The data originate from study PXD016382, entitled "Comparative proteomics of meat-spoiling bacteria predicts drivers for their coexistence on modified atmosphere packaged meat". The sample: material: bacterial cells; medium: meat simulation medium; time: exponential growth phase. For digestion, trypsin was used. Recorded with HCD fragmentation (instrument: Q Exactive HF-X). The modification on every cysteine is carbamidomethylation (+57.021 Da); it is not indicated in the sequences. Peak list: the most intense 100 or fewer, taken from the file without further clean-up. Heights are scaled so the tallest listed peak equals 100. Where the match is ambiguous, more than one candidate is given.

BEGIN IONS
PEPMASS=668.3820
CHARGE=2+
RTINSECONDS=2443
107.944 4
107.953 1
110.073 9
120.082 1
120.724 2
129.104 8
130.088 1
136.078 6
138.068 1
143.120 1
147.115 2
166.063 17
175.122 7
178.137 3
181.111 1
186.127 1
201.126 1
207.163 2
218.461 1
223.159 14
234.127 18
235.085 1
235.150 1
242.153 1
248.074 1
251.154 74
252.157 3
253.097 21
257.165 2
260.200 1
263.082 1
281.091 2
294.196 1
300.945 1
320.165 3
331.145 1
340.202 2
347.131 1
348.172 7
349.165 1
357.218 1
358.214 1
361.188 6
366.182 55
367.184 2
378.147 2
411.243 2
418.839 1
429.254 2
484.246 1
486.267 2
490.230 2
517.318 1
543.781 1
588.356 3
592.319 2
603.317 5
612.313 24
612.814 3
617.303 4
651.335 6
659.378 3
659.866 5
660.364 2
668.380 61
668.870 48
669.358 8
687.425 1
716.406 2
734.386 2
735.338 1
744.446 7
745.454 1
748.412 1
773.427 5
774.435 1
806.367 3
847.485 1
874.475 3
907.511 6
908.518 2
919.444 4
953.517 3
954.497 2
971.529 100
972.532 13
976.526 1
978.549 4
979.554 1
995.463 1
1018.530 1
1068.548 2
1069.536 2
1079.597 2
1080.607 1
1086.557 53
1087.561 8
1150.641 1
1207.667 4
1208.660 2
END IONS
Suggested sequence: KGATAYGVASALAR (fairly high)
Modified residues: none
Elemental formula: C58H98N18O18
Calculated mass: 1334.7306 Da
Error: +14.1 ppm
Explained intensity: 19%
Backbone bonds with an ion: 10 of 13
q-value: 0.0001
Protein: L-lactate dehydrogenase (ldh, A0A2X0QQL6)
Protein positions: 228-241
Organism: Brochothrix thermosphacta
Measured neutral mass: 1334.749 Da
Residues the ladder does not order: S10-A13
What each peak is: 136.078: imm(Y), 175.122: y1, 186.127: b2, 257.165: b3, 340.202: b4-H2O, 358.214: b4, 411.243: b5-H2O, 429.254: b5, 517.318: y5, 588.356: y6, 592.319: b6, 659.378: parent-H2O 2+, 659.866: parent-NH3 2+, 660.364: parent-NH3 2+ 13C, 668.380: parent 2+, 687.425: y7, 744.446: y8, 745.454: y8 13C, 748.412: b8, 907.511: y9, 908.518: y9 13C, 978.549: y10, 979.554: y10 13C, 1079.597: y11, 1080.607: y11 13C, 1150.641: y12, 1207.667: y13, 1208.660: y13 13C